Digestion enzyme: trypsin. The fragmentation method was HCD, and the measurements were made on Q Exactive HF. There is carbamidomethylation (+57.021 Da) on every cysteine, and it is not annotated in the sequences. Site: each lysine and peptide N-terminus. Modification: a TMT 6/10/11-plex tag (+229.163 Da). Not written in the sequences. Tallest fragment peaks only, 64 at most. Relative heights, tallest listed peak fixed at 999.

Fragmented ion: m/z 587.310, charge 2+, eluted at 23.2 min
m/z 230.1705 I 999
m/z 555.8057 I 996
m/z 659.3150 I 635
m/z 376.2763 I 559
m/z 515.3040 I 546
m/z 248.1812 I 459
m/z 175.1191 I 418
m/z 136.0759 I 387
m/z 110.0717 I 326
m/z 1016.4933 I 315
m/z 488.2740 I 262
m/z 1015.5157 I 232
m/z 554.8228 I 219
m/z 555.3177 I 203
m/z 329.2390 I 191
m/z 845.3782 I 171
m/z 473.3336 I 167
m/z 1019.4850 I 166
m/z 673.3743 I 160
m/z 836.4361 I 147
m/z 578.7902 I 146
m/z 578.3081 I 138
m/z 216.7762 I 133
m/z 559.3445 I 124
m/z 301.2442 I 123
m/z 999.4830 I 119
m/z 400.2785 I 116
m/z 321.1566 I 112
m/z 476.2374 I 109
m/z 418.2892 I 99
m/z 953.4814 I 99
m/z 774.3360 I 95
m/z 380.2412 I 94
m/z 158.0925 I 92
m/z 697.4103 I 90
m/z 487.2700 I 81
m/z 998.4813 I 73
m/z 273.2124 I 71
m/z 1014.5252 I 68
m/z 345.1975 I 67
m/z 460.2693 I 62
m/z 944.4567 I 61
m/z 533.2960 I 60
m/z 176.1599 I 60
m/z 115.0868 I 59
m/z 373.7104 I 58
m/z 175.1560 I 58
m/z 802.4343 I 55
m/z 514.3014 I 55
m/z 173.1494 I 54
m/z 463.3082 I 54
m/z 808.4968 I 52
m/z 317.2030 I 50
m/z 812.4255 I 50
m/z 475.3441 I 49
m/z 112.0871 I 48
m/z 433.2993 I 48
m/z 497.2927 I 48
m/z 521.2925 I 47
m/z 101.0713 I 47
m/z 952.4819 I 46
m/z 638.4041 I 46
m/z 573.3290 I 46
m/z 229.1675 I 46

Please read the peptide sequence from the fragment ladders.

The precursor ion at m/z 587.310 carries charge 2+, so its neutral mass is 1172.605 Da.

The y series is read from the C-terminus and starts from water plus a proton (19.018):
y1 175.1191: +156.1013 = R
y? 659.3150: +484.1959 = a stretch of undetermined residues
y? 774.3360: +115.0210 = maybe D
y? 845.3782: +71.0422 = A
MH+ exceeds the last y ion by 328.23, corresponding to V with the terminal +229.16

b fragments, read from the N-terminus, starting with one proton (1.007):
b1 329.2390: +328.2317 = V with the terminal +229.16
b2 400.2785: +71.0395 = A
b3 515.3040: +115.0255 = maybe D
b5 673.3743: +158.0703 = tentatively A + S, or G + T, order unknown
b6 836.4361: +163.0618 = Y
Remaining mass between the last b ion and MH+ - H2O: 319.17 = tentatively R + Y, order unknown

b 836.4361 plus y 175.1191 differs from the neutral mass plus two protons by 163.06 = Y

These steps get as far as VA[115.0255 Da][158.0703 Da]YYR, leaving the gaps open.

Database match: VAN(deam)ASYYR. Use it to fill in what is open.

N(deam) accounts for the 115.0255 gap (calc. 115.027).
AS accounts for the 158.0703 gap (calc. 158.069).
Calculated mass 1172.603 Da; observed 1172.605 Da.

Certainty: secure
Fragment assignments: y(1)+ (175.1191); y(5)+ (659.3150); y(6)+ (774.3360); y(7)+ (845.3782); b(1)+ (329.2390); b(2)+ (400.2785); b(3)+ (515.3040); b(5)+ (673.3743); b(6)+ (836.4361); y(1)-NH3+ (158.0925); y(2)-NH3+ (321.1566); b(3)-H2O+ (497.2927); a(1)+ (301.2442); precursor-H2O++ (578.3081); precursor-NH3++ (578.7902); R-NH3 immonium (112.0871); Y immonium (136.0759); tag ion (230.1705)